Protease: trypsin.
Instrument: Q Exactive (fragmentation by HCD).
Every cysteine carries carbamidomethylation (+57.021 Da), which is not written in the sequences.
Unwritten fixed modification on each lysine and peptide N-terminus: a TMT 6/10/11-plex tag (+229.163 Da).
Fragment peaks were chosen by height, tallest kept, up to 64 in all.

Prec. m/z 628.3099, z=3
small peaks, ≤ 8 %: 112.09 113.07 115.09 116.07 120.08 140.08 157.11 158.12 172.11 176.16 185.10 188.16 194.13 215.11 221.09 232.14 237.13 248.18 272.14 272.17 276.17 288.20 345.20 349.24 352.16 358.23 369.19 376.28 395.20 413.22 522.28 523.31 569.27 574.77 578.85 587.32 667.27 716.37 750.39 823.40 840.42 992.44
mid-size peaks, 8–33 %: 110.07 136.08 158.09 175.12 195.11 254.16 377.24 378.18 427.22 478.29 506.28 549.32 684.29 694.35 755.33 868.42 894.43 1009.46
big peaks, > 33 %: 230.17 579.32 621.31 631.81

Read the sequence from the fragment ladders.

The neutral mass is 1881.908 Da for the 3+ precursor at m/z 628.3099.

y series from the C-terminal end, starting value H2O + H+ (19.018):
y1 175.12: +156.10 = R
y2 232.14: +57.02 = G
y3 395.20: +163.06 = Y
y5 579.32: +184.12 = a gap, perhaps A + L/I
y6 694.35: +115.03 = D
y7 823.40: +129.05 = E
y8 894.43: +71.03 = A
y9 1009.46: +115.03 = D
From the last y ion to the whole peptide (MH+): 873.46 = an open gap

Take a proton (1.007) as the start and read the b series from the N-terminus:
b1 377.24: +376.23 = F with the terminal +229.16
b2 506.28: +129.04 = E
b3 621.31: +115.03 = D

Joining the ladders at b 621.31 and y 1009.46: 253.15 = a gap, perhaps P + R

These steps get as far as FED<253.15>DAED<184.12>YGR, leaving the gaps open.

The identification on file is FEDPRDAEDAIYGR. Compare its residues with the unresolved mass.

- PR: calculated 253.154, observed 253.15
- AI: calculated 184.121, observed 184.12
Its calculated mass is 1881.906 Da, and the precursor gives 1881.908.

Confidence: 0.99
Peaks accounted for:
175.12: y1
232.14: y2
395.20: y3
579.32: y5
694.35: y6
823.40: y7
894.43: y8
1009.46: y9
631.81: y11^2
377.24: b1
506.28: b2
621.31: b3
157.11: y1-H2O
158.09: y1-NH3
215.11: y2-NH3
378.18: y3-NH3
992.44: y9-NH3
574.77: y10-NH3^2
349.24: a1
478.29: a2
221.09: internal YG
254.16: internal PR
272.14: internal RD
369.19: internal DPR
569.27: internal PRDAE
684.29: internal PRDAED
112.09: immonium R-NH3
120.08: immonium F
136.08: immonium Y
230.17: intact tag